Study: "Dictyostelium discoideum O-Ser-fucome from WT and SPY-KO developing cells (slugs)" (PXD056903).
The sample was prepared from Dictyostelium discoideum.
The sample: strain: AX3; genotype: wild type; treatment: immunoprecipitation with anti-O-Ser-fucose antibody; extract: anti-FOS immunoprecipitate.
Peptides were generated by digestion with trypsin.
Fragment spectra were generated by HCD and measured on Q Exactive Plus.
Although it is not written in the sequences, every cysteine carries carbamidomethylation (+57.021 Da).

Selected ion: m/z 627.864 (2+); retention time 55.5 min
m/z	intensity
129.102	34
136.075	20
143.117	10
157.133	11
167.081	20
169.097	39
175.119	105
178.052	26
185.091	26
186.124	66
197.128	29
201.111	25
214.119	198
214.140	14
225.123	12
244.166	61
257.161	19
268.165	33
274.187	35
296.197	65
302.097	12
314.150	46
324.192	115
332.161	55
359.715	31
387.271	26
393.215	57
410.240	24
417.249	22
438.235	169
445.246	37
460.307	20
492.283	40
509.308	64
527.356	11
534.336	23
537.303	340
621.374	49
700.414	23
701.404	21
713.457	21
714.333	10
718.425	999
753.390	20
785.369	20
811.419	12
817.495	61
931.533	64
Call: [Gln->pyro-Glu]-QLVNVPSFLVR 0.99
Matched intensity: 84%
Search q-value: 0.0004
Protein match: Small ribosomal subunit protein uS4 (rps9, P14132)
Organism: Dictyostelium discoideum
Observed mass: 1253.713 Da
Order not fixed by the main ion series: Q1-L2
What each peak is: {"int(PS-H2O)": 167.081, "y1": 175.119, "int(PS)": 185.091, "int(VN-CO)": 186.124, "a2": 197.128, "int(VN)": 214.119, "b2": 225.123, "y2-NH3": 257.161, "y2": 274.187, "a3": 296.197, "int(PSF-H2O)": 314.150, "b3": 324.192, "int(PSF)": 332.161, "y6^2": 359.715, "y3": 387.271, "a4": 410.240, "b4": 438.235, "int(PSFL)": 445.246, "a5": 509.308, "y4": 534.336, "b5": 537.303, "y5": 621.374, "y6-H2O": 700.414, "y6-NH3": 701.404, "y6": 718.425, "y7": 817.495, "y8": 931.533}